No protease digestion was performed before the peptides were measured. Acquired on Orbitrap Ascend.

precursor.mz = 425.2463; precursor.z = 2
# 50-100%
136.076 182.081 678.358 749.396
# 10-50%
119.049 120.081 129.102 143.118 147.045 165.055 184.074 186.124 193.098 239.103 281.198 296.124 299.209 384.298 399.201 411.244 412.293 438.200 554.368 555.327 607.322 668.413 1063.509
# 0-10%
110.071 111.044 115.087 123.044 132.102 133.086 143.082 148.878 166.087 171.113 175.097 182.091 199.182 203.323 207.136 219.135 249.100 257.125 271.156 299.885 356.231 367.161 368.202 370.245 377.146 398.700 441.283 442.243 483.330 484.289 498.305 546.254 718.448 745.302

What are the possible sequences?
GKLIAAGGY 0.99

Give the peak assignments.
115.087 is internal AA-CO | 136.076 is imm. Y | 143.082 is internal AA | 182.081 is y1 | 186.124 is b2 | 239.103 is y2 | 257.125 is internal AAGG | 281.198 is b3-H2O | 296.124 is y3 | 299.209 is b3 | 367.161 is y4 | 384.298 is a4 | 412.293 is b4 | 438.200 is y5 | 483.330 is b5 | 554.368 is b6 | 668.413 is b8

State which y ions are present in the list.
y1, y2, y3, y4 and y5.

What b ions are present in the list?
b2, b3, b4, b5, b6 and b8.